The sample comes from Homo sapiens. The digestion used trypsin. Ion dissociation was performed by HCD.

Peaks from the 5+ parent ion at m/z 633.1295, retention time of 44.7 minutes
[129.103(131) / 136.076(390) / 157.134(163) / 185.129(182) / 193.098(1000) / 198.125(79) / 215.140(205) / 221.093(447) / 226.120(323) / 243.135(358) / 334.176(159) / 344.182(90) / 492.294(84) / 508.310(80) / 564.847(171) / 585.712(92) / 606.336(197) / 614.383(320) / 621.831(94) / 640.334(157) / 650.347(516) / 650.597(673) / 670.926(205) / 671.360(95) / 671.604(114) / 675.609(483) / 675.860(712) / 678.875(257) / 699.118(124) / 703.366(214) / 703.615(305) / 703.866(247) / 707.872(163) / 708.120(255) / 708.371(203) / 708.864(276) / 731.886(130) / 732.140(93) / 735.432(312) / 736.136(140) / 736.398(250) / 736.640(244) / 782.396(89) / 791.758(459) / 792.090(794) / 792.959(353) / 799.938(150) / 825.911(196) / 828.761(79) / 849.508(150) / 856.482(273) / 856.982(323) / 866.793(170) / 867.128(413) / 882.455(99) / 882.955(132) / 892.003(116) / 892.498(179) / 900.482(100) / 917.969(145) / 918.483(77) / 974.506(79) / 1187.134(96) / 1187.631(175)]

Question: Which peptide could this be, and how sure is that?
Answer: GYLETPQPEKALALSFHGWSGTGKNFVAR (0.99)

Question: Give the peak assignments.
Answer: 193.098: a2; 792.090: y22^3+ 13C; 791.758: y22^3+; 221.093: b2; 867.128: y24^3+ 13C; 136.076: imm. Y; 708.864: y13^2+; 606.336: y5; 825.911: y15^2+; 892.498: y8; 1187.631: y22^2+ 13C; 866.793: y24^3+; 334.176: b3; 640.334: y12^2+; 799.938: b15^2+; 917.969: y17^2+; 882.955: y16^2+ 13C; 900.482: y25^3+; 882.455: y16^2+; 1187.134: y22^2+; 344.182: internal-LET; 782.396: y14^2+; 492.294: y4; 974.506: y18^2+

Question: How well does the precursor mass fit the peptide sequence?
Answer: Theoretical m/z = 633.1292, thus error = +0.5 ppm.

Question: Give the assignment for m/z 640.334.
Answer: m/z 640.334 is identified as y12^2+, representing the last 12 residues (GWSGTGKNFVAR), charge 2+.